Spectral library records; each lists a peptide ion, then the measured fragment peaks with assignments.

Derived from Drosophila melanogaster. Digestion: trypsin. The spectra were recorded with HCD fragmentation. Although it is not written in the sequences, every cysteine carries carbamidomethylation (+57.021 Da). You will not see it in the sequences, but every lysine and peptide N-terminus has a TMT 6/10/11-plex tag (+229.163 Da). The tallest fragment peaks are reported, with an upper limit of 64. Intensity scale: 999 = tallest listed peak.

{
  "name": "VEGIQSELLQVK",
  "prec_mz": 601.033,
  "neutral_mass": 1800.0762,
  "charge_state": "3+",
  "mz": [110.071, 120.081, 136.076, 158.093, 171.077, 173.129, 175.119, 176.160, 181.061, 183.113, 189.087, 198.088, 199.072, 199.181, 216.098, 217.082, 225.124, 227.104, 227.176, 227.862, 230.171, 242.151, 293.200, 300.700, 301.244, 314.698, 315.260, 329.240, 343.255, 376.277, 378.727, 411.739, 413.237, 422.243, 454.760, 458.283, 468.760, 475.346, 480.315, 504.337, 515.304, 550.877, 571.367, 585.394, 586.378, 603.405, 628.388, 645.414, 672.414, 716.489, 728.453, 756.448, 785.501, 815.486, 825.470, 829.576, 843.480, 944.528, 954.513, 972.522, 1043.628, 1045.647, 1046.638, 1085.611],
  "RelativeIntensity": [104, 135, 77, 46, 43, 55, 179, 57, 74, 75, 36, 209, 106, 49, 45, 153, 45, 63, 35, 56, 547, 79, 102, 40, 41, 50, 61, 87, 80, 999, 65, 46, 141, 87, 42, 169, 72, 568, 37, 44, 670, 66, 92, 84, 253, 483, 807, 58, 63, 247, 50, 423, 76, 66, 247, 70, 227, 227, 76, 642, 59, 67, 90, 191],
  "label": ["", "", "", "", "", "", "", "", "", "", "internal SE-CO", "internal QS-H2O", "internal SE-H2O", "internal LL-CO", "internal QS", "internal SE", "", "", "internal LL", "", "whole tag", "internal IQ", "", "", "a1", "", "", "b1", "", "y1", "", "", "", "", "", "b2", "", "y2", "", "", "b3", "", "", "y3-H2O", "y3-NH3", "y3", "b4", "", "y10²⁺", "y4", "a5", "b5", "", "a6", "b6-H2O", "y5", "b6", "a7", "b7-H2O", "b7", "", "y7", "", "b8"]
}
Probability: 99%

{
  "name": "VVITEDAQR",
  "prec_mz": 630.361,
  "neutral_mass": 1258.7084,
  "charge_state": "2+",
  "mz": [110.072, 116.071, 147.113, 155.082, 158.093, 173.092, 175.119, 176.160, 183.077, 188.160, 201.087, 209.092, 226.119, 227.103, 230.170, 235.156, 244.130, 261.156, 272.124, 286.152, 289.163, 301.207, 301.244, 309.157, 314.205, 317.203, 329.239, 345.178, 349.724, 359.214, 362.204, 372.245, 374.216, 415.288, 428.308, 430.252, 430.288, 433.240, 443.283, 489.243, 501.324, 515.259, 516.261, 528.373, 541.393, 543.337, 544.374, 556.367, 602.371, 613.397, 627.404, 698.441, 719.333, 744.457, 799.490, 827.484, 886.512, 898.522, 931.485, 1030.557, 1084.558, 1101.588, 1102.589, 1104.598],
  "RelativeIntensity": [64, 79, 219, 77, 93, 115, 404, 57, 58, 57, 125, 160, 264, 59, 736, 69, 118, 199, 70, 71, 74, 162, 187, 64, 179, 60, 247, 65, 65, 65, 95, 212, 326, 63, 164, 152, 61, 67, 518, 70, 57, 68, 76, 64, 116, 133, 68, 810, 69, 90, 999, 735, 75, 63, 63, 546, 134, 142, 137, 74, 77, 190, 199, 174],
  "label": ["", "", "", "", "y1-NH3", "", "y1", "", "", "", "", "", "", "", "whole tag", "", "", "", "", "y2-NH3", "", "", "a1", "", "", "", "b1", "", "", "", "", "", "y3", "", "b2", "", "", "", "", "y4", "", "", "", "", "b3", "", "", "", "", "", "", "", "y6", "", "", "", "b6", "", "y8", "", "", "", "", ""]
}
Probability: 99%

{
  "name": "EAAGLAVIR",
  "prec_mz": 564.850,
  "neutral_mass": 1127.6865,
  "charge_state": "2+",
  "mz": [106.112, 110.072, 112.087, 115.087, 116.071, 120.081, 136.076, 138.595, 143.118, 156.113, 158.093, 171.113, 175.119, 176.160, 185.128, 185.165, 186.153, 188.160, 201.087, 211.719, 211.729, 211.739, 211.745, 213.160, 224.501, 227.103, 230.170, 230.176, 242.150, 255.145, 268.166, 269.125, 271.176, 285.192, 286.151, 296.161, 300.155, 301.244, 313.187, 329.239, 331.218, 352.198, 359.213, 376.276, 458.281, 501.287, 501.324, 507.648, 529.318, 558.309, 628.414, 642.402, 671.393, 671.421, 699.452, 713.440, 742.431, 770.488, 841.501, 861.412, 899.532, 970.569, 971.566, 973.578],
  "RelativeIntensity": [68, 70, 63, 105, 161, 124, 128, 76, 74, 141, 204, 65, 943, 88, 93, 98, 97, 138, 89, 58, 177, 223, 325, 72, 60, 58, 999, 80, 167, 103, 62, 66, 101, 71, 142, 99, 68, 168, 125, 61, 109, 67, 84, 132, 245, 100, 94, 62, 493, 358, 63, 245, 454, 77, 67, 188, 323, 132, 65, 79, 79, 220, 252, 172],
  "label": ["", "", "immonium R-NH3", "", "", "", "", "", "", "", "y1-NH3", "", "y1", "", "", "", "", "", "", "", "", "", "", "", "", "", "whole tag", "", "internal AGL", "", "", "", "y2-NH3", "", "", "", "", "", "internal AAGL", "", "a1", "", "b1", "", "", "b3", "", "", "", "b4", "y6", "", "b5", "", "y7", "", "b6", "y8", "b7", "", "", "", "", ""]
}
Probability: 99%

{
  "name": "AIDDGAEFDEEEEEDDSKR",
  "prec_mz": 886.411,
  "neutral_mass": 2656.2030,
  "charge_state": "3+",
  "mz": [102.055, 106.107, 106.977, 106.998, 114.793, 115.075, 116.234, 119.715, 120.081, 120.726, 124.393, 138.589, 158.092, 158.297, 160.731, 173.571, 175.119, 185.056, 188.160, 188.633, 212.536, 212.545, 212.549, 212.554, 212.560, 224.490, 226.083, 230.159, 230.170, 244.063, 245.077, 247.197, 273.212, 291.841, 301.207, 314.404, 367.722, 376.275, 402.257, 414.002, 414.291, 421.391, 461.282, 461.463, 467.369, 479.478, 529.319, 609.704, 619.410, 644.347, 674.340, 701.368, 719.614, 744.410, 772.404, 846.878, 901.447, 1069.941, 1164.549, 1165.988, 1657.082, 2315.903, 2319.812, 2414.707],
  "RelativeIntensity": [161, 161, 74, 72, 68, 75, 70, 70, 376, 134, 80, 146, 89, 76, 84, 70, 336, 92, 164, 93, 91, 160, 138, 480, 214, 102, 84, 83, 999, 77, 123, 80, 297, 79, 345, 86, 87, 180, 84, 78, 115, 81, 79, 80, 93, 101, 245, 81, 114, 327, 85, 384, 92, 176, 217, 108, 136, 90, 161, 86, 93, 244, 132, 104],
  "label": ["immonium E", "", "", "", "", "", "", "", "immonium F", "", "", "", "y1-NH3", "", "", "", "y1", "", "", "", "", "", "", "", "", "", "", "", "whole tag", "", "", "", "a1", "", "b1", "", "y4²⁺", "", "", "", "b2", "", "", "", "", "", "b3", "", "y3", "b4", "", "b5", "", "a6", "b6", "", "b7", "", "", "", "", "", "", ""]
}
Probability: 99%

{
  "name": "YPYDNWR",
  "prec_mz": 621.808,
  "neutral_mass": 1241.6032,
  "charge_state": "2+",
  "mz": [101.424, 104.073, 106.116, 110.072, 112.087, 115.087, 116.071, 117.737, 120.727, 120.735, 120.737, 132.081, 136.076, 138.599, 158.092, 159.092, 160.743, 173.150, 175.119, 176.160, 185.071, 186.153, 188.160, 198.087, 221.071, 223.087, 229.109, 230.077, 230.170, 230.176, 231.798, 233.128, 239.082, 261.123, 273.135, 279.098, 284.103, 299.150, 301.129, 301.970, 327.145, 344.172, 361.198, 365.239, 375.167, 376.151, 393.233, 445.171, 458.215, 462.198, 473.167, 475.241, 490.194, 625.355, 631.250, 648.277, 719.280, 768.376, 816.328, 850.384, 851.144, 875.061, 882.421, 918.164],
  "RelativeIntensity": [25, 25, 46, 26, 81, 28, 51, 25, 28, 27, 30, 41, 152, 32, 183, 524, 30, 40, 370, 81, 25, 39, 133, 37, 37, 31, 33, 39, 999, 89, 26, 239, 28, 117, 100, 34, 36, 93, 41, 40, 86, 107, 75, 244, 27, 229, 271, 33, 42, 33, 38, 320, 103, 32, 27, 55, 28, 116, 25, 67, 27, 29, 30, 27],
  "label": ["", "", "", "", "immonium R-NH3", "", "", "", "", "", "", "", "immonium Y", "", "y1-NH3", "immonium W", "", "", "y1", "", "", "", "", "", "", "", "", "internal DN", "whole tag", "", "", "internal PY-CO", "", "internal PY", "internal NW-CO", "internal YD", "", "", "internal NW", "", "", "y2-NH3", "y2", "a1", "", "internal PYD", "b1", "", "y3-NH3", "", "", "y3", "internal PYDN", "a3", "", "", "", "b4", "", "y6", "", "", "b5", ""]
}
Probability: 90%

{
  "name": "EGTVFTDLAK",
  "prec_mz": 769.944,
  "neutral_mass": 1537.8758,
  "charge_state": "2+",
  "mz": [110.072, 120.081, 136.076, 173.129, 173.150, 175.119, 175.157, 186.153, 188.160, 201.124, 226.119, 229.167, 230.171, 240.135, 248.182, 258.145, 331.219, 359.214, 364.151, 376.277, 388.240, 416.235, 447.314, 473.257, 489.288, 499.272, 517.283, 560.398, 572.325, 588.357, 598.342, 616.352, 675.426, 735.426, 747.935, 760.942, 763.420, 776.474, 820.437, 836.474, 846.452, 864.469, 907.507, 923.542, 935.469, 961.484, 979.496, 1022.612, 1064.584, 1092.580, 1123.657, 1163.618, 1180.680, 1181.620, 1230.645, 1291.718, 1309.724, 1340.734, 1363.750, 1366.752, 1380.762, 1381.762, 1383.769, 1384.767],
  "RelativeIntensity": [48, 113, 44, 56, 105, 62, 58, 93, 72, 25, 24, 26, 999, 39, 34, 25, 224, 299, 42, 445, 25, 166, 281, 90, 179, 66, 522, 518, 43, 201, 59, 420, 171, 97, 65, 104, 243, 241, 28, 41, 30, 117, 27, 340, 52, 71, 886, 107, 45, 187, 49, 148, 157, 41, 23, 25, 89, 26, 35, 77, 83, 229, 165, 425],
  "label": ["", "immonium F", "", "internal TV-CO", "", "", "", "", "", "internal TV", "", "", "whole tag", "internal GTV-H2O", "", "internal GTV", "a1", "b1", "internal FTD", "y1", "a2", "b2", "y2", "", "a3", "b3-H2O", "b3", "y3", "", "a4", "b4-H2O", "b4", "y4", "a5", "", "prec-H2O²⁺", "b5", "y5", "", "a6", "b6-H2O", "b6", "", "y6", "", "b7-H2O", "b7", "y7", "a8", "b8", "y8", "b9", "y9", "", "", "", "", "", "", "", "", "", "", ""]
}
Probability: 99%